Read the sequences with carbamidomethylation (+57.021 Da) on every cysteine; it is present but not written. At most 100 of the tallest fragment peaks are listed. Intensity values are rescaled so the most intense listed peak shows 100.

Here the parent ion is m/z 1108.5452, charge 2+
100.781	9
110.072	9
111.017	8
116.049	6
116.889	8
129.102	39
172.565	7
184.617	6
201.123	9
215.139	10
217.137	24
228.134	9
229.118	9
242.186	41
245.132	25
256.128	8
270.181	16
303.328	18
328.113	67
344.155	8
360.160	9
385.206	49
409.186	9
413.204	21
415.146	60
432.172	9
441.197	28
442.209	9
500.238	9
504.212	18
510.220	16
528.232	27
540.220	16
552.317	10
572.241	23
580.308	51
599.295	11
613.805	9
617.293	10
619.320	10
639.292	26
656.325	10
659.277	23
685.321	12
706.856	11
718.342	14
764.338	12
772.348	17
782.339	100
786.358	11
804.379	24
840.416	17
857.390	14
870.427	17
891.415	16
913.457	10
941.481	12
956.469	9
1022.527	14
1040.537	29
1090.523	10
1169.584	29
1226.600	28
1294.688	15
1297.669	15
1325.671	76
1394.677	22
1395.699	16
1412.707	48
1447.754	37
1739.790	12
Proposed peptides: {"LSLHEPYTVEGVSPDDLMLT": "99%"}
Elemental formula: C98H154N22O34S | Calculated monoisotopic mass: 2215.0719 Da | Precursor mass error: +1.8 ppm | Matched intensity: 46% | Bond coverage: 9 of 19 | Observed mass: 2215.076 Da | Cleavage: one end was not made by the enzyme | Order taken from the database: L1-S2, L3-E5, P6-Y7, P14-T20
Fragment matches: b12 = 1325.67, int(PDD) = 328.11, int(SPDD) = 415.15, b5 = 580.31, int(VEGV) = 385.21, b13 = 1412.71, b10 = 1169.58, b9 = 1040.54, b11 = 1226.60, int(PDDL) = 441.20, y7 = 804.38, int(PDDLM) = 572.24, b13-H2O = 1394.68, b7 = 840.42, y8 = 891.42, b9-H2O = 1022.53, int(PDDLML) = 685.32, b8 = 941.48, b13++ = 706.86, y2-H2O = 215.14, a5 = 552.32, int(DLM) = 360.16, b11++ = 613.81, b2 = 201.12, imm(H) = 110.07

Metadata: The digestion used trypsin. Precursors were fragmented using HCD.